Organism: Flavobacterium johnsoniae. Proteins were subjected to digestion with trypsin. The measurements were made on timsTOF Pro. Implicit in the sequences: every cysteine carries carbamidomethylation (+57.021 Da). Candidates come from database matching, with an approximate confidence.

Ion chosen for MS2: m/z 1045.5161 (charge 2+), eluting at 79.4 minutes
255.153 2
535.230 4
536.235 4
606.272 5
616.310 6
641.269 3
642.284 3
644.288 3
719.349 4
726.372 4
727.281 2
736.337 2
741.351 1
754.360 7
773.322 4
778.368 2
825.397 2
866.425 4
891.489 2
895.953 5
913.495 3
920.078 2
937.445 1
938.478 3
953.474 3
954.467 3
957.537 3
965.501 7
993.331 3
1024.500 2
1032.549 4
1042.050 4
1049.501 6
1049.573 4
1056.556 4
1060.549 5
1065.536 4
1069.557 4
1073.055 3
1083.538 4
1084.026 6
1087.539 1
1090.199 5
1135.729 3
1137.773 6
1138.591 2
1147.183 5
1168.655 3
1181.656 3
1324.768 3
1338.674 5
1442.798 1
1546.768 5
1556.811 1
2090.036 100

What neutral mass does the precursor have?
Subtract 1.00728 from the m/z and multiply the result by 2: 2089.018 Da.

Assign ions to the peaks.
535.230 (y5); 606.272 (y6); 719.349 (y7); 866.425 (y8); 937.445 (y9); 895.953 (y17^2+); 641.269 (b6); 754.360 (b7); 825.397 (b8); 953.474 (b9); 1546.768 (y15-H2O); 736.337 (b7-H2O); 2090.036 (p)

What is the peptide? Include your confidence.
LGEPEDIAQTVAFLASDDAK, almost certain, 99%

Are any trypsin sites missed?
Zero.

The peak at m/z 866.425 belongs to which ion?
m/z 866.425, ion y8, the last 8 residues (FLASDDAK), charge 1+.

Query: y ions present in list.
y5, y6, y7, y8, y9 and y17.